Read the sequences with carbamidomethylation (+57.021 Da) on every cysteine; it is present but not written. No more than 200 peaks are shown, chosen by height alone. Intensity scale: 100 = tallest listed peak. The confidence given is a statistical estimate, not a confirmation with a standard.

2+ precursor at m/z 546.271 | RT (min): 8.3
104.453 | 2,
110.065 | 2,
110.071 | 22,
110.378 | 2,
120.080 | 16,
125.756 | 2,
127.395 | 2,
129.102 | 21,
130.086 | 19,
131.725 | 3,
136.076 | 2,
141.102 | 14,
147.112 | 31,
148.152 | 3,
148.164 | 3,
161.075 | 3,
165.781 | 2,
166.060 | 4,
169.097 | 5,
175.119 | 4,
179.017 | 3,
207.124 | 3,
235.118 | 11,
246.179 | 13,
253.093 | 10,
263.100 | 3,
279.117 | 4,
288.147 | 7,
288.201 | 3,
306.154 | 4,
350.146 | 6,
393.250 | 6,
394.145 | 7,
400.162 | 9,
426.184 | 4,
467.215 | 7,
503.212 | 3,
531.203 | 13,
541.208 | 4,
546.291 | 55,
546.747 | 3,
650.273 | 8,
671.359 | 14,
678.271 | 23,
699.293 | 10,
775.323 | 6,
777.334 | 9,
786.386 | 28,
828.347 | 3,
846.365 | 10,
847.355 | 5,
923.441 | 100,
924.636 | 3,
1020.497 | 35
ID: APHDFMFVK
Conf.: firm
Molecular formula: C52H74N12O12S
Share of listed intensity explained: 74%
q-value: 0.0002
Order taken from the database: F5-M6
Fragment assignments: y1 = 147.11, y2 = 246.18, y3 = 393.25, y5 = 671.36, y6 = 786.39, y7 = 923.44, y8 = 1020.50, b2 = 169.10, b3 = 306.15, b6 = 699.29, b6++ = 350.15, b7 = 846.37, y1-H2O = 129.10, y1-NH3 = 130.09, b3-H2O = 288.15, b7-H2O = 828.35, a2 = 141.10, int PH-CO = 207.12, int PH = 235.12, int HD = 253.09, int DF = 263.10, int FM = 279.12, int DFM = 394.15, int HDF = 400.16, int FMF = 426.18, int HDFM = 531.20, int DFMF = 541.21, int PHDFMF = 775.32, imm(H) = 110.07, imm(F) = 120.08

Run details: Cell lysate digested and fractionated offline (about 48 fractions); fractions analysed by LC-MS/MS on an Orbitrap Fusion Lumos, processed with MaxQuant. Protease for the digest: trypsin. Recorded on Orbitrap Fusion Lumos.